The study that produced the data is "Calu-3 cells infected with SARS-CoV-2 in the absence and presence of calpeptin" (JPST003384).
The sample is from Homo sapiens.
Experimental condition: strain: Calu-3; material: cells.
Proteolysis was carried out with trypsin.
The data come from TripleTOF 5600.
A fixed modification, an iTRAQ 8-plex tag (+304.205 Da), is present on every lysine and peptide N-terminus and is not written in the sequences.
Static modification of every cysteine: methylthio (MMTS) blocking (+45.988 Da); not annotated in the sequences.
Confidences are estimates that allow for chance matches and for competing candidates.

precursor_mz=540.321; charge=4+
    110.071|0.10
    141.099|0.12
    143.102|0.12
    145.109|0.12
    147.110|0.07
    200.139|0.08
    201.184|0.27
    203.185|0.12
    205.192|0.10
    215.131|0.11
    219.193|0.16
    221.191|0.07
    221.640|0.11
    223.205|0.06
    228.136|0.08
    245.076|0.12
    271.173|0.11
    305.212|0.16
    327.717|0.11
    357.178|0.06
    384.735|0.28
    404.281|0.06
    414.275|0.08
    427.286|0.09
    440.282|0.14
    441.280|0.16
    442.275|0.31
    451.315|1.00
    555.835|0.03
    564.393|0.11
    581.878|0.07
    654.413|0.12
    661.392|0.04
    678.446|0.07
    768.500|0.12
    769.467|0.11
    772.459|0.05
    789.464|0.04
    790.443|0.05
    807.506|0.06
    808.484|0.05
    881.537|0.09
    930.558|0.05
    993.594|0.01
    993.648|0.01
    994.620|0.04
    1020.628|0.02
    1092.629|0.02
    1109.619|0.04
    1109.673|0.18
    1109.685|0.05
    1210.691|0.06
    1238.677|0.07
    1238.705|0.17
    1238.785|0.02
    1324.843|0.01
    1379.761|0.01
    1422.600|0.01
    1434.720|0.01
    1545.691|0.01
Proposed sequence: HVLNLLDEIENIK (prob. 0.99)
Modifications: only the fixed ones
Theoretical neutral mass: 2157.2619 Da
Matched intensity: 58%
Cleavages seen: 11 of 12
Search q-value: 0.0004
Precursor neutral mass: 2157.255 Da
Fragment matches: y1 at 451.32 | b1 at 442.28 | b4^2 at 384.74 | b7 at 1109.67 | b8 at 1238.71 | whole tag at 305.21 | b5^2 at 441.28 | b3 at 654.41 | int. DE at 245.08 | b2^2 at 271.17 | b1^2 at 221.64 | b3^2 at 327.72 | y2 at 564.39 | H immonium at 110.07 | b5 at 881.54 | int. LN-CO at 200.14 | int. LN at 228.14 | a1 at 414.28 | y3 at 678.45 | int. IEN at 357.18 | y4-H2O at 789.46 | b6 at 994.62 | b7-NH3 at 1092.63